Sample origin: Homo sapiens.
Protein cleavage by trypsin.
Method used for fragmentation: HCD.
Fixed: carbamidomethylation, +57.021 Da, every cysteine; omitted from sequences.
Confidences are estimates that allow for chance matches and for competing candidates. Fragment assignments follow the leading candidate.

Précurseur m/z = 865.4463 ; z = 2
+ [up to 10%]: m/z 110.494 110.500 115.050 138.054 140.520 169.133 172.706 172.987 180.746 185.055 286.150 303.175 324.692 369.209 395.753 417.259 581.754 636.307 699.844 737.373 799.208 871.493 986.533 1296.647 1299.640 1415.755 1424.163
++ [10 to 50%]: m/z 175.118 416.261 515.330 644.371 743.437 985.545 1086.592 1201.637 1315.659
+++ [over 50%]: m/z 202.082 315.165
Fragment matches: y(1) +R = 175.118; y(2) +Q = 303.175; y(3) +L = 416.261; y(4) +V = 515.330; y(5) +E = 644.371; y(6) +V = 743.437; y(7) +Q = 871.493; y(8) +N = 985.545; y(9) +T = 1086.592; y(11) +DN = 1315.659; b(2) +SN = 202.082; b(3) +L = 315.165; y(2)-NH3 = 286.150; b(2)-NH3 = 185.055
Proposed sequence: SNLVDNTNQVEVLQR via the M+1 peak
Confidence: high
Formula: C71H121N23O27
Share of listed intensity explained: 72%
Residues the ladder does not order: S1-N2, D5-N6